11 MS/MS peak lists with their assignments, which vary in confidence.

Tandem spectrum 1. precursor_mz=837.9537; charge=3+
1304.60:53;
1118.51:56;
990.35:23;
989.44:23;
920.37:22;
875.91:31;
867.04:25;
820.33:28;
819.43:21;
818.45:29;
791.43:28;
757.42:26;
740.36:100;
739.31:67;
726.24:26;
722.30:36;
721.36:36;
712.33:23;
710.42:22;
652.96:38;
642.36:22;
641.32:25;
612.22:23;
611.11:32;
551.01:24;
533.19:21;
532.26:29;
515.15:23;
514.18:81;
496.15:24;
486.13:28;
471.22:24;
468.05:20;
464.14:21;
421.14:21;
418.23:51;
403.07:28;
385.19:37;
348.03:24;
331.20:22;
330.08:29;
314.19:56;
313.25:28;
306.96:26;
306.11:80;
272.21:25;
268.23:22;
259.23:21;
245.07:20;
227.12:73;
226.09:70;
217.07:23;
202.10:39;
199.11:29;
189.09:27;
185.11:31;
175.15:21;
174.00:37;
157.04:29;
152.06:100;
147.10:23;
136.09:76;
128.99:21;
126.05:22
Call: NSESDMDSEDGEES(ph)EEEDRDK [0.99]
Matched intensity: 22%; Taxon: Mus musculus; Neutral mass: 2510.839 Da
Annotation:
147.10 y1
174.00 a2
185.11 b2-NH3
202.10 b2
245.07 y2-NH3
313.25 b3-H2O
418.23 y3 or b4
652.96 y11-H3PO4^2
710.42 y12-H3PO4^2
791.43 y6
818.45 y14-H3PO4^2
875.91 y15-H3PO4^2
920.37 y7
989.44 y8-H3PO4
1118.51 y9-H3PO4

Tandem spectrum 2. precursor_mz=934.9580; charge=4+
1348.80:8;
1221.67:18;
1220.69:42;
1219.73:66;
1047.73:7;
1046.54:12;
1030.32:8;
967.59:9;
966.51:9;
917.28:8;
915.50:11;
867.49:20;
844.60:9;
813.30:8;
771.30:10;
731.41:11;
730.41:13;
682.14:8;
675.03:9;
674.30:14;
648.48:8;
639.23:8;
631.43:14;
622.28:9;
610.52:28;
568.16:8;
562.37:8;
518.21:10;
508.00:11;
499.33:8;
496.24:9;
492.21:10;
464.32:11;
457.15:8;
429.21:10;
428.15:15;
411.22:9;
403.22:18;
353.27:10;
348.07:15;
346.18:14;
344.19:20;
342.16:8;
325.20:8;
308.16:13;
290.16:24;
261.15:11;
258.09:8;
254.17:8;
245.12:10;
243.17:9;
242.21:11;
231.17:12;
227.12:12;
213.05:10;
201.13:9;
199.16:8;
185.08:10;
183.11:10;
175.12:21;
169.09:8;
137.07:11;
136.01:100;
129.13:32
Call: no peptide assigned
Neutral mass: 3735.803 Da

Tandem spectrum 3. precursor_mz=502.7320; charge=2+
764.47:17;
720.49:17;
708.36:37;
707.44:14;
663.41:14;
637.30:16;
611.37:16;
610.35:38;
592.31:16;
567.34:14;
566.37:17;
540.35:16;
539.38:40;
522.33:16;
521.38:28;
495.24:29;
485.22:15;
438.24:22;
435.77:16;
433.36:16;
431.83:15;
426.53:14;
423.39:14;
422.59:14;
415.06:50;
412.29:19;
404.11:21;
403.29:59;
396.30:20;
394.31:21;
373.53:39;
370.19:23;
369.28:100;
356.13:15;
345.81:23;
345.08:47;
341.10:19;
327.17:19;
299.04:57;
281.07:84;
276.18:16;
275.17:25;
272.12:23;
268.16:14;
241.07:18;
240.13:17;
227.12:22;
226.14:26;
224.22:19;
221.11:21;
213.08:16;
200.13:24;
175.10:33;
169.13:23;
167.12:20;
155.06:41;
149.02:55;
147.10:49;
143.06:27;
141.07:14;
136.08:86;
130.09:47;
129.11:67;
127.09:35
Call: AAGPATS(ph)PPR [0.95]
Matched intensity: 28%; Taxon: Mus musculus; Neutral mass: 1003.449 Da
Annotation:
143.06 b2
175.10 y1
200.13 b3
272.12 y2
369.28 y3
370.19 y3 M+1
403.29 y7^2
431.83 y8^2
438.24 y4-H3PO4
539.38 y5-H3PO4
540.35 y5-H3PO4 M+1
610.35 y6-H3PO4
611.37 y6-H3PO4 M+1
637.30 y5
707.44 y7-H3PO4
708.36 y6
764.47 y8-H3PO4

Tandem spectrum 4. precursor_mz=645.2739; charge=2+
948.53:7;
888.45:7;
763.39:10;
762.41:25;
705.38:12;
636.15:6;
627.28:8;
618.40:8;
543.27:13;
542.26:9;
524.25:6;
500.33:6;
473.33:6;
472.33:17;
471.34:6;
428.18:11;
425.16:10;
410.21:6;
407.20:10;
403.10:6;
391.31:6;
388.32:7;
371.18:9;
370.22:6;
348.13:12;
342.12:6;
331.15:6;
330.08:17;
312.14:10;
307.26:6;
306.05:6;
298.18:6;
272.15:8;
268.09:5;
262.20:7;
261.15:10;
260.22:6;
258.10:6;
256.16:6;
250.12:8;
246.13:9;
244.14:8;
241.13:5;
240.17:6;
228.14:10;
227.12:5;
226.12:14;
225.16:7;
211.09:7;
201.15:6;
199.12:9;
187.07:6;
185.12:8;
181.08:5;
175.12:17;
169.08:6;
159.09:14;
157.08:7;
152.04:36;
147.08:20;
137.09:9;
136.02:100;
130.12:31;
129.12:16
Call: SSS(ph)WGSTEQLK [0.60] / SS(ph)SWGSTEQLK [0.20] / S(ph)SSWGSTEQLK [0.20]
The peaks do not settle the modification site.
Taxon: Mus musculus; Neutral mass: 1288.533 Da
Annotation, taking the likeliest candidate:
129.12 y1-H2O
130.12 y1-NH3
147.08 y1 or a2
157.08 b2-H2O
159.09 imm. W
175.12 b2
244.14 b3-H3PO4
260.22 y2
342.12 b3
370.22 y3-H2O
371.18 y3-NH3
388.32 y3
618.40 y5
705.38 y6
762.41 y7
763.39 y7 M+1
948.53 y8

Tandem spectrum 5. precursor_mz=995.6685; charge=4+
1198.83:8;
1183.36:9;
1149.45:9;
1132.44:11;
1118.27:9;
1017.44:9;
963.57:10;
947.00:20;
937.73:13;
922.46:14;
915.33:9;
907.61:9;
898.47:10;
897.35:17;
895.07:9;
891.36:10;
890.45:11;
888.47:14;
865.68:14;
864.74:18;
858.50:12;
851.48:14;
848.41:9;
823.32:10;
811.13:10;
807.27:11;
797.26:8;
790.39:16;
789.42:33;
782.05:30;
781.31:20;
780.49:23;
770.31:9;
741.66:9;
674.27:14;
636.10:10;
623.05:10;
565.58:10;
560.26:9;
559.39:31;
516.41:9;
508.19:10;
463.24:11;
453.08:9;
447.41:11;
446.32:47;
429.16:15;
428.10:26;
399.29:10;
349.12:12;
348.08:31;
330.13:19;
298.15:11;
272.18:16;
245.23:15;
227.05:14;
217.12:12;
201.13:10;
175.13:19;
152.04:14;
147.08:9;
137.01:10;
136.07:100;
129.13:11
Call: no reliable match
Neutral mass: 3978.645 Da

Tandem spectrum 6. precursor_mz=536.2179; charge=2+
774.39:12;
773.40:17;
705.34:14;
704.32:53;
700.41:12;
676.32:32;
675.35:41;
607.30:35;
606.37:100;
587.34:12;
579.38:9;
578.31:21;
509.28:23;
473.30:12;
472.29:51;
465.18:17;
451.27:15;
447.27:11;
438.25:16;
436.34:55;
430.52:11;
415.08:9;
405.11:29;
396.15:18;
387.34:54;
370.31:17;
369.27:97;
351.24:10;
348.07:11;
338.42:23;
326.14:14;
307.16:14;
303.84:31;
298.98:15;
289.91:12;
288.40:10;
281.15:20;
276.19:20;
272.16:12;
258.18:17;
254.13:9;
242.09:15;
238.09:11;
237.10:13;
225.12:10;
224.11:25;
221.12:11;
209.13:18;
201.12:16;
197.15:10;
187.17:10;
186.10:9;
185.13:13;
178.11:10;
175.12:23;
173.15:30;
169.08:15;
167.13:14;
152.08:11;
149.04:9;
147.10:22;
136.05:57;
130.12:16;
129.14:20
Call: LSPS(ph)AS(ph)PPR [0.90] / LS(ph)PSAS(ph)PPR [0.05]
The peaks do not settle the modification site.
Matched intensity: 32%; Taxon: Mus musculus; Neutral mass: 1070.421 Da
Annotation, taking the likeliest candidate:
173.15 a2
175.12 y1
201.12 b2
254.13 y2-H2O
272.16 y2
351.24 y3-H2O
369.27 y3
370.31 y3 M+1
387.34 y7-H3PO4^2
436.34 y7^2
438.25 y4-H3PO4 or b5-H3PO4
447.27 b4-H2O
465.18 b4
509.28 y5-H3PO4
607.30 y5
773.40 y7-H3PO4

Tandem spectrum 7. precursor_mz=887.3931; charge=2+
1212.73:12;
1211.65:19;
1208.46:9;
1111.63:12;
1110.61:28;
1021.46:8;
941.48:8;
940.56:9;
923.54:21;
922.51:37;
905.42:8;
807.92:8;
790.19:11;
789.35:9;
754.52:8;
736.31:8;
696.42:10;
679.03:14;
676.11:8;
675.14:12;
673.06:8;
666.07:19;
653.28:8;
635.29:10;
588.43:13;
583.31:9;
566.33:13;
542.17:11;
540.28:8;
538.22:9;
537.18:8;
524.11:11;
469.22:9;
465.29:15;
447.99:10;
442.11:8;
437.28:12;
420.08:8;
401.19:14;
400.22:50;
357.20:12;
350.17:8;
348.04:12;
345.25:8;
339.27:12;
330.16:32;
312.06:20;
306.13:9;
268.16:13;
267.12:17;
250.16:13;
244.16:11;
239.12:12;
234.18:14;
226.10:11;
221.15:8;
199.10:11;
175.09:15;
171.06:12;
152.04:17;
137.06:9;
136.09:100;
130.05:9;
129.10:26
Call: TPEHTSTPELNS(ph)PQR [0.98]
Matched intensity: 37%; Taxon: Mus musculus; Neutral mass: 1772.772 Da
Annotation:
171.06 a2
175.09 y1
199.10 b2
400.22 y3
401.19 y3 M+1
437.28 a4
465.29 b4
469.22 y4-H3PO4
566.33 b5
583.31 y5-H3PO4
635.29 b6-H2O
653.28 b6
675.14 y12-H3PO4^2
696.42 y6-H3PO4
736.31 b7-H2O or b13^2
754.52 b7
905.42 y7-H2O
922.51 y8-H3PO4
1110.61 y10-H3PO4
1111.63 y10-H3PO4 M+1
1208.46 y10
1211.65 y11-H3PO4
1212.73 y11-H3PO4 M+1

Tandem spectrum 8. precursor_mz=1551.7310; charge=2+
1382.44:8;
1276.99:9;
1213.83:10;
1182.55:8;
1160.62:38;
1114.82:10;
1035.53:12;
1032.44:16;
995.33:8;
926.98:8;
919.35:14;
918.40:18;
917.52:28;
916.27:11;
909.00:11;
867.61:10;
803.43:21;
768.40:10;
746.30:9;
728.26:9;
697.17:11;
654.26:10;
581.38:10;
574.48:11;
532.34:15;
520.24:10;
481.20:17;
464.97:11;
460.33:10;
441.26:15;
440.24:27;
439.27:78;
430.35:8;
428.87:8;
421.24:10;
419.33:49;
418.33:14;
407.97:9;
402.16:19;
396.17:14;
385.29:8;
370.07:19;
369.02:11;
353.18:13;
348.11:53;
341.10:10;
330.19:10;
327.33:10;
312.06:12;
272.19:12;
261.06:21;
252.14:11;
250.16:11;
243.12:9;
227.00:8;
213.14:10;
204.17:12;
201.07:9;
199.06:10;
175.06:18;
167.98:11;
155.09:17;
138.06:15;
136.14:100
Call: not identified
Neutral mass: 3101.447 Da

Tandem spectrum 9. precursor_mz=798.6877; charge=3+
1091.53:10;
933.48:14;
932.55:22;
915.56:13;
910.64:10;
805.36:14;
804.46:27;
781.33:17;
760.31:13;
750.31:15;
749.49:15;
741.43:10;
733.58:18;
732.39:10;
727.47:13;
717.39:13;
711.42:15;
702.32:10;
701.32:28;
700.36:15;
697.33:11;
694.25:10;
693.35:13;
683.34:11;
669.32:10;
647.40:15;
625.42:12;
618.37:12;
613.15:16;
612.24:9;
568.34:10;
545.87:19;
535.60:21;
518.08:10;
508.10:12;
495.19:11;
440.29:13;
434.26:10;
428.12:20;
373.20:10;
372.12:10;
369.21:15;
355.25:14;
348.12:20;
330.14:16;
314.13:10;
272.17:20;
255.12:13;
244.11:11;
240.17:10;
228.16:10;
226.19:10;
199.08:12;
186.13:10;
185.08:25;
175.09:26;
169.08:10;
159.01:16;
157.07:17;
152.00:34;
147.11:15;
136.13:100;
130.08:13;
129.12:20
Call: unassigned
Neutral mass: 2393.041 Da

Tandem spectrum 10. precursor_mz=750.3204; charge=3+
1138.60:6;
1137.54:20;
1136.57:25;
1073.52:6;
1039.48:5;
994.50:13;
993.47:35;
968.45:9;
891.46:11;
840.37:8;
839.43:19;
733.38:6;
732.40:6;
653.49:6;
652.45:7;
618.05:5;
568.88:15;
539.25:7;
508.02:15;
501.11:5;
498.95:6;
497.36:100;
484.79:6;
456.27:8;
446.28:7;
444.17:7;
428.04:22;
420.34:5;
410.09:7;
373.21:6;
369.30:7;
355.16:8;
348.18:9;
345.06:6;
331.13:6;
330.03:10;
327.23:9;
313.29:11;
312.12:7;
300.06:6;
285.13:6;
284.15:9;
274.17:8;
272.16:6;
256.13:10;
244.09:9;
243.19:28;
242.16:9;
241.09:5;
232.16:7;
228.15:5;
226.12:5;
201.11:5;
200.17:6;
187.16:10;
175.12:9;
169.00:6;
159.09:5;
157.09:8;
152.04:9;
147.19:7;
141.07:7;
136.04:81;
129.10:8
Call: ADSVAGAIQSDPAEGS(ph)QESHGR [0.80] / ADSVAGAIQSDPAEGSQES(ph)HGR [0.20]
The peaks do not settle the modification site.
Taxon: Mus musculus; Neutral mass: 2247.939 Da
Annotation, taking the likeliest candidate:
157.09 y1-H2O
159.09 a2
175.12 y1
187.16 b2
232.16 y2
256.13 b3-H2O
274.17 b3
355.16 b4-H2O
369.30 y3
373.21 b4
420.34 y8-H3PO4^2
444.17 b5
456.27 y4
484.79 y9-H3PO4^2
501.11 b6
568.88 y11-H3PO4^2
618.05 y11^2
839.43 y8-H3PO4 or y15^2
968.45 y9-H3PO4
1039.48 y10-H3PO4
1136.57 y11-H3PO4

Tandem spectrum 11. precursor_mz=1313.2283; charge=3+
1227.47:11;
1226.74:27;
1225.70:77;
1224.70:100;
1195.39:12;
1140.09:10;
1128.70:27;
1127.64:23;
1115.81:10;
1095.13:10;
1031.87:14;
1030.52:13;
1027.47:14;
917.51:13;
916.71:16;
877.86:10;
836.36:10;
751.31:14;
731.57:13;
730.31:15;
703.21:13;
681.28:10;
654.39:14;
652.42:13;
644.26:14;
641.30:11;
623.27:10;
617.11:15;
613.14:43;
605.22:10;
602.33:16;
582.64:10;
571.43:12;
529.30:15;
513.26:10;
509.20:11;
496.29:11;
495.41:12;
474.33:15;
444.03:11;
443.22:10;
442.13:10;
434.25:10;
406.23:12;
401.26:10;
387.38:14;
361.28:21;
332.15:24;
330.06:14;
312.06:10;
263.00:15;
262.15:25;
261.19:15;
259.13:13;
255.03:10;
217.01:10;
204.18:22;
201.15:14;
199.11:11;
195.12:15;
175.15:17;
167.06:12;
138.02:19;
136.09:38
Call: unknown
Neutral mass: 3936.663 Da

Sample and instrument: Origin (species): Mus musculus. Instrument used: Orbitrap Fusion Lumos. The fragment scans are low resolution (about ±0.5 m/z).